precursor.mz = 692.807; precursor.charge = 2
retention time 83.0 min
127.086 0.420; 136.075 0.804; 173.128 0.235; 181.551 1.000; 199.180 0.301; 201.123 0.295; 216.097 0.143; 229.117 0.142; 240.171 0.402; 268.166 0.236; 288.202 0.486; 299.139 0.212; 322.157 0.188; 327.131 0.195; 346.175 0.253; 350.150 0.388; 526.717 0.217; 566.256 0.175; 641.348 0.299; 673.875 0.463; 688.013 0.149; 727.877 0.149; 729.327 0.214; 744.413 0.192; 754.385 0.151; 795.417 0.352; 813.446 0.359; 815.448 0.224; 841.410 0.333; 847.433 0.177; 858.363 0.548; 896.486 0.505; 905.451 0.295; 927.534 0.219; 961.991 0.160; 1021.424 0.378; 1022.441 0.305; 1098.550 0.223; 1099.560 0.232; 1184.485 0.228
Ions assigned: 566.256 -> y(4)+, 729.327 -> y(5)+, 858.363 -> y(6)+, 1021.424 -> y(7)+, 1184.485 -> y(8)+, 201.123 -> b(2)+, 346.175 -> b(3)-H2O+, 173.128 -> a(2)+, 136.075 -> Y immonium
Best hit: LSYYEYDFER (99%)
Mods: none
Chemical formula: C65H85N13O21
Theoretical neutral mass: 1383.5983 Da
Share of listed intensity explained: 26%
Bonds covered: 5 of 9
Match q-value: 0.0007
Observed mass: 1383.599 Da

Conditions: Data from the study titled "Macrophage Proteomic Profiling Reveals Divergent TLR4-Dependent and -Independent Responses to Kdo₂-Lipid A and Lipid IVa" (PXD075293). Organism of origin: Mus musculus. Sample details: strain: immortalized bone-marrow-derived macrophages (iBMDM); material: cells; genotype: wild type; treatment: Pam3CSK4 priming then transfected Kdo2-lipid A (double stimulation); time: 6 h priming then 24 h transfection. Peptides were generated by digestion with trypsin. Instrument and fragmentation method: LTQ Orbitrap Elite, HCD.